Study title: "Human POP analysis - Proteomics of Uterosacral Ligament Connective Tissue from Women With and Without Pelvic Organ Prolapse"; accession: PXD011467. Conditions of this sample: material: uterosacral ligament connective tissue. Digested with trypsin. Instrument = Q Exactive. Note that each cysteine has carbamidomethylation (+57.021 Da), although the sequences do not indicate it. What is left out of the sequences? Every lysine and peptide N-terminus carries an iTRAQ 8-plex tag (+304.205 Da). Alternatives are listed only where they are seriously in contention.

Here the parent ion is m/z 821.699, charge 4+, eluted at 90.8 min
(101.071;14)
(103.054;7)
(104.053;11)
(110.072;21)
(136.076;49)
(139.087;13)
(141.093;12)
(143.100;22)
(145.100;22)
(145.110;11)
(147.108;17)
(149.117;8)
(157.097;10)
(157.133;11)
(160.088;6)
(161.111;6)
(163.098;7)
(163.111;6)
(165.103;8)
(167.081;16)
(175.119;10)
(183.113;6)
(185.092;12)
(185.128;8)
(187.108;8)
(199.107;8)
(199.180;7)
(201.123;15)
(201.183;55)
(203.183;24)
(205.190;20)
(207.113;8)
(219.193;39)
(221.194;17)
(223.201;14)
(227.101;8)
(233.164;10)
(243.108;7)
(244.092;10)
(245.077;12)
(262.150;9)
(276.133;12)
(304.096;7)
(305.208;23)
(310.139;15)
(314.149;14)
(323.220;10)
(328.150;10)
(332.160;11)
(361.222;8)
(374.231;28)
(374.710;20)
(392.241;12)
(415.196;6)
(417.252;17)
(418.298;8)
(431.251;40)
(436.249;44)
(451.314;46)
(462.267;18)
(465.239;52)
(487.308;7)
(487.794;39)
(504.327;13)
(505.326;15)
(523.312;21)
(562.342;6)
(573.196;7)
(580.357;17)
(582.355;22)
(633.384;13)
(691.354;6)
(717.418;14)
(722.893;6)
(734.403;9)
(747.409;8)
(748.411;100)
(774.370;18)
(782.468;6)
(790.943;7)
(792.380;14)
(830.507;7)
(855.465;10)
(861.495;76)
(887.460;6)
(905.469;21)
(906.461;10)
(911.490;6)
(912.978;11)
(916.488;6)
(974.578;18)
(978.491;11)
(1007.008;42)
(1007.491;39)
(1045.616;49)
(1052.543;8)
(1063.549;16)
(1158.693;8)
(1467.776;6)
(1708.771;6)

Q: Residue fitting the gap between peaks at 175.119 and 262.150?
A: gap=87.031; residue=serine (S); residue mass=87.032

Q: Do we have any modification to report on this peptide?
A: Nope.

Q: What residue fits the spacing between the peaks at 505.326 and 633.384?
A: Between the peaks lies a gap of 128.058, matching glutamine (Q), for which the residue mass is 128.059.

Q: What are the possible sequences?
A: SLQDIIAILGMDELSEEDKLTVSR
Certainty: 0.99

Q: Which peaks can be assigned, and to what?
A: immonium Q = 101.071; immonium M = 104.053; y1 = 175.119; y2 = 262.150; internal-GMD = 304.096; y3 = 361.222; b1 = 392.241; y4 = 462.267; y6²⁺ = 504.327; b2 = 505.326; b3 = 633.384; y10²⁺ = 734.403; b4 = 748.411; y11²⁺ = 790.943; y12²⁺ = 855.465; b5 = 861.495; y13²⁺ = 912.978; b6 = 974.578; y14²⁺ = 978.491; y15²⁺ = 1007.008; b7 = 1045.616; y16²⁺ = 1063.549; b8 = 1158.693; y10 = 1467.776

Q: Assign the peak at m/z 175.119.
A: Ion: y1. m/z: 175.119. Corresponds to the last residue (R), charge 1+.

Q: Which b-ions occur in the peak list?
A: b1, b2, b3, b4, b5, b6, b7 and b8.

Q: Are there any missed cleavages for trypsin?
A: 1, on the C-terminal side of K19.